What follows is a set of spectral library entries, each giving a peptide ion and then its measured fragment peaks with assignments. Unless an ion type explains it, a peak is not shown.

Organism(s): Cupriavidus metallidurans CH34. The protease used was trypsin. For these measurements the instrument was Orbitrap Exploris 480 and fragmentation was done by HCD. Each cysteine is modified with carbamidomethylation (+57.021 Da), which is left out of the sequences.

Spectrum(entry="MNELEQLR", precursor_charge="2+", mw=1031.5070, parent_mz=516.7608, ms2=[(158.0932, 0.13, "y1-NH3"), (175.1187, 0.83, "y1"), (229.0645, 0.21, "b2-NH3"), (246.0903, 0.48, "b2"), (288.2028, 0.32, "y2"), (358.1096, 0.15, "b3-NH3"), (375.1332, 0.18, "b3"), (416.2607, 0.32, "y3"), (545.3030, 1.00, "y4"), (658.3871, 0.79, "y5"), (787.4310, 0.83, "y6"), (884.4533, 0.19, "y7-NH3"), (901.4719, 0.73, "y7")])
Confidence: very high, 99%

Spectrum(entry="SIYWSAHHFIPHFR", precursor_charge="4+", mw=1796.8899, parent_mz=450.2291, ms2=[(159.0912, 0.23, "imm. W"), (173.1282, 1.00, "a2"), (175.1186, 0.20, "y1"), (183.1138, 0.05, "b2-H2O"), (201.1236, 0.14, "b2"), (230.1261, 0.05, "y3^2"), (235.1191, 0.05, "internal PH"), (278.6525, 0.06, "y4^2"), (285.1351, 0.05, "internal HF"), (296.1362, 0.13, "internal SAH"), (322.1552, 0.11, "internal YW-CO"), (350.1485, 0.05, "internal YW"), (433.1933, 0.04, "internal SAHH"), (459.2470, 0.11, "y3"), (477.2580, 0.09, "y7^2"), (539.2717, 0.11, "y4-NH3"), (556.2971, 0.45, "y4"), (624.8201, 0.06, "y10^2"), (669.3873, 0.12, "y5"), (717.8654, 0.06, "y11^2"), (816.4574, 0.21, "y6"), (953.5092, 0.16, "y7")])
Confidence: very high, 99%